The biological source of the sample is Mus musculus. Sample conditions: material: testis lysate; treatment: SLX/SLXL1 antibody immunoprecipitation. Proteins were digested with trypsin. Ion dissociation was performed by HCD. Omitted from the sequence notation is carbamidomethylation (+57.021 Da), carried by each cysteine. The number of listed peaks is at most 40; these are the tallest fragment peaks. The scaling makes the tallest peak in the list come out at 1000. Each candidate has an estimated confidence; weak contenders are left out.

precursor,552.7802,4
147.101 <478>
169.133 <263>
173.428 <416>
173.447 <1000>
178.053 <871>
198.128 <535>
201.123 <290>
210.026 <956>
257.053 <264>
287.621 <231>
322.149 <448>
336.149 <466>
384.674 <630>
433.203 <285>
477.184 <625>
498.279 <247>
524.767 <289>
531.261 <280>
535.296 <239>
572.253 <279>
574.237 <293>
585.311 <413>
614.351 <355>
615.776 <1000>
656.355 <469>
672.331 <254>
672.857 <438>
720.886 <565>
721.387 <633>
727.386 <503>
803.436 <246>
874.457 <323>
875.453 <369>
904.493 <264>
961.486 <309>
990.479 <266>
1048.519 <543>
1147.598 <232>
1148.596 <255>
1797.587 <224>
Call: DHSHPPPPPVVSSFAASHSVR
Chance of being right: 99%
Lower-ranked matches: none
Modifications: none | Matched intensity: 47% | Source protein: Peroxisomal ATPase PEX6 (Pex6, Q99LC9) | Residues whose order the peaks leave open: D1-H4, P9-V10, H18-R21
Fragment annotation:
498.279 → y4
585.311 → y5
656.355 → y6
727.386 → y7
874.457 → y8
961.486 → y9
1048.519 → y10
524.767 → y10^2
1147.598 → y11
720.886 → y14^2
477.184 → b4
574.237 → b5
287.621 → b5^2
336.149 → b6^2
384.674 → b7^2
433.203 → b8^2
531.261 → b10^2
322.149 → internal-SHP
721.387 → y14^2 13C
1148.596 → y11 13C